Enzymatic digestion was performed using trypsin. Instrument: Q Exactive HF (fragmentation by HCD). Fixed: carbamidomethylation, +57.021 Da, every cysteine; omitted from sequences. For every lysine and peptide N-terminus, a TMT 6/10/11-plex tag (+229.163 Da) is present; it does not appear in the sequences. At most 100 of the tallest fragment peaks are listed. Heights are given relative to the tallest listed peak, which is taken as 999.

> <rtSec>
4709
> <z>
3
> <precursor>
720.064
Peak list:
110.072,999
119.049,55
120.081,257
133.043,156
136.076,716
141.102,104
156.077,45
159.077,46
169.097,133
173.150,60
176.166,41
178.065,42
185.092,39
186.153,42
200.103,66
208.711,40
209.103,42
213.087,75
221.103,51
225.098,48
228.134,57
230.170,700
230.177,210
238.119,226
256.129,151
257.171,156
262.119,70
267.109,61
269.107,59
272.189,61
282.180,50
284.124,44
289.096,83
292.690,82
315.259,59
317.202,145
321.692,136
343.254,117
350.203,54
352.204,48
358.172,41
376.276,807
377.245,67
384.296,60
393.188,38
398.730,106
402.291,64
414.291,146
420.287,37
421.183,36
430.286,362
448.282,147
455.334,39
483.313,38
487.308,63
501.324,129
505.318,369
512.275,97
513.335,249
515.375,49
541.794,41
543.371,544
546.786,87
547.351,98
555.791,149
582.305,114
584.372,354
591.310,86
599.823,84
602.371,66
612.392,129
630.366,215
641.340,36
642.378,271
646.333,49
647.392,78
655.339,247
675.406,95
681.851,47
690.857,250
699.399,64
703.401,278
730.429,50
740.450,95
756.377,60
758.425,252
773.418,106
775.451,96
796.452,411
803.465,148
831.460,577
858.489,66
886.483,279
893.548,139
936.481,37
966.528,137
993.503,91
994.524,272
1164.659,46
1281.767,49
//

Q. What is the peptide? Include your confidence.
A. SILCQYPASLPDAHK (confidence 99%)

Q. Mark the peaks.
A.
- Imm-H, 110.072
- Imm-C(cam), 133.043
- Imm-Y, 136.076
- internal-PA-CO, 141.102
- internal-AS, 159.077
- internal-PA, 169.097
- internal-PD-CO, 185.092
- internal-AH, 209.103
- internal-PD, 213.087
- cleaved tag, 230.170
- internal-PAS-H2O, 238.119
- internal-PAS, 256.129
- y2++, 257.171
- internal-PDA, 284.124
- internal-CQ, 289.096
- y3++, 292.690
- b1, 317.202
- y4++, 350.203
- y1, 376.276
- y5++, 398.730
- a2, 402.291
- internal-PDAH, 421.183
- b2, 430.286
- y2, 513.335
- a3, 515.375
- b3, 543.371
- y3, 584.372
- a4, 675.406
- y4, 699.399
- b4, 703.401
- y5, 796.452
- a5, 803.465
- b5, 831.460
- a6, 966.528
- b6, 994.524
- y9, 1164.659

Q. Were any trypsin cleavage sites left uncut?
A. Missed sites: 0.